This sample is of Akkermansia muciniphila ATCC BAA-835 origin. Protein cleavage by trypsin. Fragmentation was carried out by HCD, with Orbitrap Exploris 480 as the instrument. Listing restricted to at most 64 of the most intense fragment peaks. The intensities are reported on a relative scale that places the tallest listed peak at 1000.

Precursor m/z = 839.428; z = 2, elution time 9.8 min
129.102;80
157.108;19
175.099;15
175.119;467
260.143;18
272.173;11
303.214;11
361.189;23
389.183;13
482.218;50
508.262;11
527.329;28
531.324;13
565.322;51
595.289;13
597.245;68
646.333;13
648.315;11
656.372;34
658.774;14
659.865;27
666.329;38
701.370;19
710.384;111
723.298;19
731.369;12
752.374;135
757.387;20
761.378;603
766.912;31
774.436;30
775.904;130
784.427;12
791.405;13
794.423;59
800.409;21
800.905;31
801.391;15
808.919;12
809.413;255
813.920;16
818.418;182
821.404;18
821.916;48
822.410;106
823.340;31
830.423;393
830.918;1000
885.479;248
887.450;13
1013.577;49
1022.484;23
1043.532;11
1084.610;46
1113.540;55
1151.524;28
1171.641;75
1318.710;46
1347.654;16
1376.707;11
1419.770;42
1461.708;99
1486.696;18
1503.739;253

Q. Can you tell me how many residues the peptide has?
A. It has 13 residues.

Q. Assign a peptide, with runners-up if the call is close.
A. RLKEEQCPEAYRR
Match confidence: 0.99
Could also be: n/a

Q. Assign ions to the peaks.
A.
mz,ion
157.108,y1-H2O
175.119,y1
527.329,b4
565.322,y4
656.372,b5
752.374,b12 2+
761.378,y12 2+
784.427,b6
791.405,y6
830.423,p-H2O 2+
830.918,p-NH3 2+
887.450,b7
1022.484,y8
1113.540,b9
1151.524,y9
1347.654,b11
1486.696,b12-NH3
1503.739,b12
Probably co-isolated: MKTFSAKPQEVERK (2+, m/z 839.95): b2 260.143, y2 303.214, b3 361.189, b4 508.262, y4 531.324, b5 595.289, b6 666.329, b7 794.423, y7 885.479, y8 1013.577, y9 1084.610, y10 1171.641, y11 1318.710